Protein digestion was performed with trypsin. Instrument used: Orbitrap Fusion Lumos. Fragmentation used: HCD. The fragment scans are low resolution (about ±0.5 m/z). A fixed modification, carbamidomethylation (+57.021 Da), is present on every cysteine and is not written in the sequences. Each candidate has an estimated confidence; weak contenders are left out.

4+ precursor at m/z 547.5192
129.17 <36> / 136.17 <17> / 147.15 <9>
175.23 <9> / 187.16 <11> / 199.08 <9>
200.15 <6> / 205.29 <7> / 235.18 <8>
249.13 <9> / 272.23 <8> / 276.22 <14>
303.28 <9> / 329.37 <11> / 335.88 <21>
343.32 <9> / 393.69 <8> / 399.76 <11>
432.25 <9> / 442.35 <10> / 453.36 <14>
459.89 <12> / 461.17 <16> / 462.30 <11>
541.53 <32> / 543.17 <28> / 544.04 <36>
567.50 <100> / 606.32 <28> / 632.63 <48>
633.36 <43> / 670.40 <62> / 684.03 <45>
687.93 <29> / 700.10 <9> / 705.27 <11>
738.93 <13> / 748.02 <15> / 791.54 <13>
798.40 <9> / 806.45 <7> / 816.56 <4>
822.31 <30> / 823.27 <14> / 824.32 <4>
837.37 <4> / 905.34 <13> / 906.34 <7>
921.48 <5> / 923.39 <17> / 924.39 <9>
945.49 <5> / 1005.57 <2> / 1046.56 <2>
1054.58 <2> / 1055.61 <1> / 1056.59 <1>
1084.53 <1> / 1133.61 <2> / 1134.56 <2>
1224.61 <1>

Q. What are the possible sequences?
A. RSTSSSSETMSTFKPMVAPR (0.99)

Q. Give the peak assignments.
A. 129.17 (a_1); 175.23 (y_1); 272.23 (y_2); 335.88 (y_6++); 343.32 (y_3); 399.76 (y_7++); 432.25 (b_4); 442.35 (y_4); 543.17 (parent-H2O++++); 567.50 (y_10++); 606.32 (b_6); 632.63 (y_11++); 670.40 (y_6); 738.93 (y_13-H2O++); 748.02 (y_13++); 791.54 (y_14++); 798.40 (y_7); 822.31 (b_8); 823.27 (b_8 M+1); 905.34 (b_9-H2O); 923.39 (b_9); 924.39 (b_9 M+1); 945.49 (y_8); 1046.56 (y_9); 1054.58 (b_10); 1055.61 (b_10 M+1); 1133.61 (y_10)

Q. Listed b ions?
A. b4, b6, b8, b9 and b10.

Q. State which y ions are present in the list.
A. y1, y2, y3, y4, y6, y7, y8, y9, y10, y11, y13 and y14.